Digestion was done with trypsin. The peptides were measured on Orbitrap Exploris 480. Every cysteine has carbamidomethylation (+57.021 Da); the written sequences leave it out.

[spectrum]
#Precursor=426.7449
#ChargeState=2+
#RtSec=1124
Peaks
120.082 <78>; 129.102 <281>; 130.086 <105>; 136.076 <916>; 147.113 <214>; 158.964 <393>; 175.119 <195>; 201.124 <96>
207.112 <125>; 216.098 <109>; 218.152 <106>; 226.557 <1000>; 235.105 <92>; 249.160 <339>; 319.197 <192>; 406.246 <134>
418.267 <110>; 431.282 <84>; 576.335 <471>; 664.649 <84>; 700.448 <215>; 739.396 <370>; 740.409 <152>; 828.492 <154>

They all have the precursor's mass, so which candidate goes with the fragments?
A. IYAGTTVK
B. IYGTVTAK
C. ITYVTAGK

B, i.e. IYGTVTAK.

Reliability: 0.99
Ion assignments: 136.076 [immonium Y], 576.335 [y(6)+], 739.396 [y(7)+], 249.160 [a(2)+], 129.102 [y(1)-H2O+], 147.113 [y(1)+], 319.197 [y(3)+], 418.267 [y(4)+], 218.152 [y(2)+], 130.086 [y(1)-NH3+], 201.124 [y(2)-NH3+]